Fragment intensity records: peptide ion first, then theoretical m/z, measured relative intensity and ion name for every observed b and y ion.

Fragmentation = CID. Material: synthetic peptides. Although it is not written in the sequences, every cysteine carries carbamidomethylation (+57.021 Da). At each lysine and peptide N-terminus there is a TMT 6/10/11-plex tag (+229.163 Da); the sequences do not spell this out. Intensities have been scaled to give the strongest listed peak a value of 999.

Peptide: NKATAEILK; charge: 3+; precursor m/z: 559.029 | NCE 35
188.64 13 y1(2+)
344.21 67 b1
351.24 173 b2(2+)
376.28 400 y1
386.76 266 b3(2+)
401.77 27 y5(2+)
437.28 400 b4(2+)
472.80 400 b5(2+)
487.81 27 y7(2+)
489.36 546 y2
537.32 999 b6(2+)
593.86 559 b7(2+)
602.44 360 y3
650.41 400 b8(2+)
666.44 160 y8(2+)
701.47 27 b2
731.49 226 y4
772.51 40 b3
802.52 173 y5
873.56 13 b4
903.57 107 y6
944.59 27 b5
974.61 40 y7
1073.64 40 b6
1186.72 27 b7
1299.80 13 b8

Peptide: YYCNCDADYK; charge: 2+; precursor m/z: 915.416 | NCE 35
376.28 90 y1
393.23 120 b1
539.34 999 y2
556.30 90 b2
557.76 10 y7(2+)
654.37 70 y3
716.33 70 b3
725.40 500 y4
830.37 70 b4
840.43 70 y5
990.40 30 b5
1000.46 60 y6
1105.43 599 b6
1114.50 90 y7
1176.47 40 b7
1274.53 130 y8
1291.49 869 b8
1437.60 160 y9
1454.56 60 b9

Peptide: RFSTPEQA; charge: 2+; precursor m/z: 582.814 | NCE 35
218.11 50 y2
347.16 50 y3
361.21 20 b4(2+)
386.27 50 b1
409.74 40 b5(2+)
444.21 180 y4
474.26 999 b6(2+)
533.34 20 b2
538.29 470 b7(2+)
545.26 40 y5
620.37 40 b3
721.42 150 b4
947.51 200 b6

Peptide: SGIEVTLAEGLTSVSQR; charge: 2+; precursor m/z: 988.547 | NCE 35
317.20 58 b1
374.22 192 b2
390.21 77 y3
487.31 365 b3
488.76 96 y9(2+)
489.28 77 y4
524.28 38 y10(2+)
576.31 154 y5
616.35 999 b4
677.36 173 y6
715.42 615 b5
745.40 38 y14(2+)
790.44 115 y7
801.94 58 y15(2+)
816.47 634 b6
830.45 77 y16(2+)
847.46 941 y8
929.55 596 b7
976.51 288 y9
1000.59 365 b8
1047.54 653 y10
1129.63 596 b9
1160.63 442 y11
1186.65 230 b10
1261.67 960 y12
1299.74 154 b11
1360.74 538 y13
1400.78 115 b12
1487.82 58 b13
1489.79 365 y14
1586.88 38 b14
1602.87 58 y15
1659.89 173 y16
1673.92 38 b15
1801.97 115 b16

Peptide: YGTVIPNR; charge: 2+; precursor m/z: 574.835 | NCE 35
175.12 80 y1
386.21 200 y3
393.23 150 b1
450.26 70 b2
499.30 80 y4
551.30 110 b3
598.37 70 y5
650.37 500 b4
699.41 80 y6
756.44 430 y7
763.46 999 b5
974.55 190 b7